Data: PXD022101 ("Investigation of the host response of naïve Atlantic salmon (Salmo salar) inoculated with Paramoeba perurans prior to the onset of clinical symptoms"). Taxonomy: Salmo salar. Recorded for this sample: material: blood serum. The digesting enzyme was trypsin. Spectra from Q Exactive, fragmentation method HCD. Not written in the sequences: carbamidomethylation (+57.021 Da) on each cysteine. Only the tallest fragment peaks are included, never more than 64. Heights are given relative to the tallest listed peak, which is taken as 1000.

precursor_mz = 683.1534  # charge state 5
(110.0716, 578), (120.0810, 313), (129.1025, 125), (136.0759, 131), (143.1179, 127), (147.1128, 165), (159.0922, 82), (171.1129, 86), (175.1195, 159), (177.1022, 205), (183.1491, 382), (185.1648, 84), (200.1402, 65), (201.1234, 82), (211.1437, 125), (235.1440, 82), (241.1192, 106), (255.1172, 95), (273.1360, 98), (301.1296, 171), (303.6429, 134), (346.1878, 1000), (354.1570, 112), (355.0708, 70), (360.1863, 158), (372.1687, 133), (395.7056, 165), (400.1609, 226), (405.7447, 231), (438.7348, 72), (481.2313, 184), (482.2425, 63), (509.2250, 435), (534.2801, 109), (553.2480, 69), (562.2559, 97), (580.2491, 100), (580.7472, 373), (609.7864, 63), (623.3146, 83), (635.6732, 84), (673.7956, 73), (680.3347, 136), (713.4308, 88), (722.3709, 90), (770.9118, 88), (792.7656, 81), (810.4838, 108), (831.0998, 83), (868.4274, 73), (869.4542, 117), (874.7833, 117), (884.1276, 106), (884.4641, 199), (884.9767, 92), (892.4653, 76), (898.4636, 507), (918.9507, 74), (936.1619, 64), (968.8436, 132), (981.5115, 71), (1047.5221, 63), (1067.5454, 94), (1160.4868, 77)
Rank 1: no peptide assigned